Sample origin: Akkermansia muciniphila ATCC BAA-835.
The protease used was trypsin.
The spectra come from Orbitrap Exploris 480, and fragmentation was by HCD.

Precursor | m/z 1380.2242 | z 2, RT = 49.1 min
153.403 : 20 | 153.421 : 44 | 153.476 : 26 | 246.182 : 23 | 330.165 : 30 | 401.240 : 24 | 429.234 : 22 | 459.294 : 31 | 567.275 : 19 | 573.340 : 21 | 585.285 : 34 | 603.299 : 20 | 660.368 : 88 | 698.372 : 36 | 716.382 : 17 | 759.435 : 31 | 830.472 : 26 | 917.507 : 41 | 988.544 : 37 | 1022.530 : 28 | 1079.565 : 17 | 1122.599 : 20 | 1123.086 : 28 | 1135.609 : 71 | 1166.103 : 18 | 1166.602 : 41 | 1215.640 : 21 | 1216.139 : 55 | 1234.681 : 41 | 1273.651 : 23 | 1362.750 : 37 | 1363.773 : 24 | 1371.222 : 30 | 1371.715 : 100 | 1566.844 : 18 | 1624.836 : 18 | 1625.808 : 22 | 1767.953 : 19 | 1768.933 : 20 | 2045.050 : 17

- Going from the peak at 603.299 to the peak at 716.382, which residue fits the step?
  Spacing 113.083 -> leucine or isoleucine (L/I), residue mass 113.084.

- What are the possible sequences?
  LTDVSSIFENSGFKVFASAVSNGGVVK
Assignment confidence: 0.99

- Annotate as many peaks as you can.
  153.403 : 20 [unknown] | 153.421 : 44 [unknown] | 153.476 : 26 [unknown] | 246.182 : 23 [y2] | 330.165 : 30 [b3] | 401.240 : 24 [a4] | 429.234 : 22 [b4] | 459.294 : 31 [y5] | 567.275 : 19 [unknown] | 573.340 : 21 [y6] | 585.285 : 34 [b6-18] | 603.299 : 20 [b6] | 660.368 : 88 [y7] | 698.372 : 36 [b7-18] | 716.382 : 17 [b7] | 759.435 : 31 [y8] | 830.472 : 26 [y9] | 917.507 : 41 [y10] | 988.544 : 37 [y11] | 1022.530 : 28 [y20(2+)] | 1079.565 : 17 [unknown] | 1122.599 : 20 [y22(2+)] | 1123.086 : 28 [unknown] | 1135.609 : 71 [y12] | 1166.103 : 18 [y23(2+)] | 1166.602 : 41 [y23(2+) 13C] | 1215.640 : 21 [y24(2+)] | 1216.139 : 55 [y24(2+) 13C] | 1234.681 : 41 [y13] | 1273.651 : 23 [unknown] | 1362.750 : 37 [unknown] | 1363.773 : 24 [unknown] | 1371.222 : 30 [p-18(2+)] | 1371.715 : 100 [p-17(2+)] | 1566.844 : 18 [unknown] | 1624.836 : 18 [b15] | 1625.808 : 22 [unknown] | 1767.953 : 19 [y18] | 1768.933 : 20 [unknown] | 2045.050 : 17 [unknown]

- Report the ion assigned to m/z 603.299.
  The peak at m/z 603.299 is the ion b6, which here means the first 6 residues (LTDVSS), charge 1+.

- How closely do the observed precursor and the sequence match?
  Theory gives m/z 1380.2162; the error is then +5.8 ppm.

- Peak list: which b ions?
  b3, b4, b6, b7 and b15.